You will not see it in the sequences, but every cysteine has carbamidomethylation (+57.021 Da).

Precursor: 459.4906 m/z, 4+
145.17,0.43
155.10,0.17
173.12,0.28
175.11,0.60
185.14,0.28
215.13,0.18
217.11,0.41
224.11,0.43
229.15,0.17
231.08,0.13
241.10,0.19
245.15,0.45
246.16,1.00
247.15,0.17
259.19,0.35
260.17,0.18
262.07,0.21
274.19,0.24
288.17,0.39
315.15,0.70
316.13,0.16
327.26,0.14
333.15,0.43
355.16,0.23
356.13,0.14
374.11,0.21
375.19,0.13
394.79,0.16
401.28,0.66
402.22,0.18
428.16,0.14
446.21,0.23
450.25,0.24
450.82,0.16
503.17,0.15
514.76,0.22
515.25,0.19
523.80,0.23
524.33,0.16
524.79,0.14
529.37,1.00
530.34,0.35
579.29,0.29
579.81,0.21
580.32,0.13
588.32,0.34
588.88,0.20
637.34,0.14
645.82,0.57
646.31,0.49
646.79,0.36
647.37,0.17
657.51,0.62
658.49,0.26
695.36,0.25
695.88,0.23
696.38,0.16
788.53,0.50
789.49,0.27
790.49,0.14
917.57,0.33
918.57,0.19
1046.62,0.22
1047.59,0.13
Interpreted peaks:
ion	m/z
y1 +R	175.11
y2 +L	288.17
y3 +L	401.28
y4 +K	529.37
y5 +K	657.51
y6 +M	788.53
y6^2+	394.79
y7 +E	917.57
y8 +E	1046.62
y8^2+	523.80
y9^2+ +E	588.32
y10^2+ +D	645.82
y11^2+ +V	695.36
b2 +AT	173.12
b3 +C	333.15
b4 +L	446.21
b2-H2O	155.10
b3-H2O	315.15
b4-H2O	428.16
a2	145.17
y3 M+1	402.22
y4 M+1	530.34
y5 M+1	658.49
y6 M+1	789.49
y7 M+1	918.57
y8 M+1	1047.59
Sequences that fit:
#1 ATCLVDEEEMKKLLR [confident]
Modifications: only the fixed ones | Formula: C77H135N21O26S2 | Calculated monoisotopic mass: 1833.9329 Da | Bond coverage: 13 of 14 | Protein match: Inter-alpha-trypsin inhibitor heavy chain H1 (Itih1, Q61702)

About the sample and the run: Sample from Mus musculus. Digestion: trypsin. Low-resolution MS/MS; allow 0.5 m/z on fragment masses.